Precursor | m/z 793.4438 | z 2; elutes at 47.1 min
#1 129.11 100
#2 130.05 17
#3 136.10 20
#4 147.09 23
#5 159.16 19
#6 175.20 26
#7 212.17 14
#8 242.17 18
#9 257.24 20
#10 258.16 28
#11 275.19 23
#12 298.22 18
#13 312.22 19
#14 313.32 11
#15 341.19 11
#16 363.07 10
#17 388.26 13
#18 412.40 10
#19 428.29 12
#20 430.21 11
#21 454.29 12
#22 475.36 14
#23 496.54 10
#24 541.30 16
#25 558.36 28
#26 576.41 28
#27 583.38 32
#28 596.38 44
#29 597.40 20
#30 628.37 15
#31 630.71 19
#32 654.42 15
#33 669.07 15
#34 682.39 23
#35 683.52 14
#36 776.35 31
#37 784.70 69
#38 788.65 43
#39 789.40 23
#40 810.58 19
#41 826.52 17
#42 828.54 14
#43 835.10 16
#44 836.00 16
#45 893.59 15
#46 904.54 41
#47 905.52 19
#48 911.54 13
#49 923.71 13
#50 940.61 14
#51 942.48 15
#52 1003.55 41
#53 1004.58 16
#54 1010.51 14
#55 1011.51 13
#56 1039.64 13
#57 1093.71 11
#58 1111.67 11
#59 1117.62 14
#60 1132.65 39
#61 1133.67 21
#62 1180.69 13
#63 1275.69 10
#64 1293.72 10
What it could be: {"(-17.03)-QTLKEVQTVTSIQK": 0.99}
Theoretical neutral mass: 1584.8723 Da
Mass error: +0.5 ppm
Bonds covered: 10 of 13
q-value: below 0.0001
Species: Mus musculus
Neutral mass: 1584.873 Da
Order taken from the database: Q1-K4
What each peak is:
y1-18	129.11
y1	147.09
y2-18	257.24
y2-17	258.16
y2	275.19
a3	298.22
y3	388.26
b4	454.29
y4	475.36
y5-18	558.36
y5	576.41
b5	583.38
a6	654.42
b6	682.39
y7	776.35
precursor-18^2	784.70
b7	810.58
b8-18	893.59
y8	904.54
y8+i	905.52
b8	911.54
y9	1003.55
y9+i	1004.58
b9	1010.51
b10	1111.67
y10	1132.65
y10+i	1133.67
b11-18	1180.69
b12-18	1293.72

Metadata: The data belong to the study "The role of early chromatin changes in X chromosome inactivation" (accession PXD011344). Taxonomy: Mus musculus. Experimental condition: strain: TX1072 female embryonic stem cell line or derived clone; material: embryonic stem cell nuclear extract; extract: anti-FLAG immunoprecipitation, on-bead digest. The digestion used trypsin. The instrument was Orbitrap Fusion, and the fragmentation method was HCD. Low-resolution MS/MS; allow 0.5 m/z on fragment masses.